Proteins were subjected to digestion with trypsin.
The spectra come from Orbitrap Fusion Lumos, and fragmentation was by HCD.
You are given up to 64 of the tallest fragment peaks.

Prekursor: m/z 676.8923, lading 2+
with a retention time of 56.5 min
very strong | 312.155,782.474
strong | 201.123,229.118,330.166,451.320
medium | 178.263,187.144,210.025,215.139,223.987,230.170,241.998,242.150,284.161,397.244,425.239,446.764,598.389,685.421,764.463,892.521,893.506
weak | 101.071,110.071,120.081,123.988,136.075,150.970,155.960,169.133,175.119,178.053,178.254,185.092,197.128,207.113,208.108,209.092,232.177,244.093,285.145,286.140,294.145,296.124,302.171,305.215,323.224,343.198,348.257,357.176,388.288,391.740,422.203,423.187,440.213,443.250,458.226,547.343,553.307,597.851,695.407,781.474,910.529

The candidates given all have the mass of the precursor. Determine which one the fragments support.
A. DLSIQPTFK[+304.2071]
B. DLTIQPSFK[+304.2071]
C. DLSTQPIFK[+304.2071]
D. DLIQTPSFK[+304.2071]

B (DLTIQPSFK[+304.2071]). Matched ions (b and y): 3 for A, 9 for B, 3 for C and 6 for D.

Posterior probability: 0.99
Peak labels:
* 101.071 = immonium Q
* 120.081 = immonium F
* 185.092 = int(PS)
* 187.144 = int(LT-CO)
* 197.128 = int(LT-H2O)
* 201.123 = a2
* 215.139 = int(LT)
* 229.118 = b2
* 242.150 = int(IQ)
* 302.171 = a3
* 305.215 = tag ion
* 312.155 = b3-H2O
* 330.166 = b3
* 343.198 = int(TIQ)
* 391.740 = y4(2+)
* 425.239 = b4-H2O
* 443.250 = b4
* 446.764 = y5-H2O(2+)
* 451.320 = y1
* 598.389 = y2
* 685.421 = y3
* 764.463 = y4-H2O
* 782.474 = y4
* 892.521 = y5-H2O
* 893.506 = y5-NH3
* 910.529 = y5